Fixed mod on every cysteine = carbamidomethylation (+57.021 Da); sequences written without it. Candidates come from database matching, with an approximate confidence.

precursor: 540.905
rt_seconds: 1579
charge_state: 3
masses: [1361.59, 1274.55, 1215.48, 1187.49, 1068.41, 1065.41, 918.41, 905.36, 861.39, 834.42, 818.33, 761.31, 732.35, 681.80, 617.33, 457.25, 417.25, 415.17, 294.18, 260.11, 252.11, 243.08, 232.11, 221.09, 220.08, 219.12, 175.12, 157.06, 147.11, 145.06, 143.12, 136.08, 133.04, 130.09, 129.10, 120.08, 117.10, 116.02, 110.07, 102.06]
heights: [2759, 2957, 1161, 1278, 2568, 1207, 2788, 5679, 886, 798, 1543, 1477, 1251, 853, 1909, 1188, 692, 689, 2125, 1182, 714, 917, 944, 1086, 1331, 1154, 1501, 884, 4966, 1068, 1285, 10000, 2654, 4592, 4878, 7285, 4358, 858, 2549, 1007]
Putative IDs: {"VCSGGSSEREDYFK": 0.90}
PTMs: only the fixed ones; Chemical formula: C67H101N19O26S; Monoisotopic mass: 1619.6886 Da; Backbone bonds with an ion: 6 of 13
Peak labels:
m/z 147.11: y(1)
m/z 294.18: y(2)
m/z 457.25: y(3)
m/z 1274.55: y(11)
m/z 1361.59: y(12)
m/z 761.31: y(13)(2+)
m/z 260.11: b(2)
m/z 129.10: y(1)-H2O
m/z 130.09: y(1)-NH3
m/z 232.11: a(2)
m/z 145.06: internal SG
m/z 102.06: imm E
m/z 120.08: imm F
m/z 133.04: imm C(cam)
m/z 136.08: imm Y

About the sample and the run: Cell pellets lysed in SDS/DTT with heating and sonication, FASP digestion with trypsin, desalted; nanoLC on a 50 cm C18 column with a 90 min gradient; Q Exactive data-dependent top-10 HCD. Sample details: organism: Treponema pedis; material: cell pellet. Proteins were digested with trypsin. Spectrometer: Q Exactive.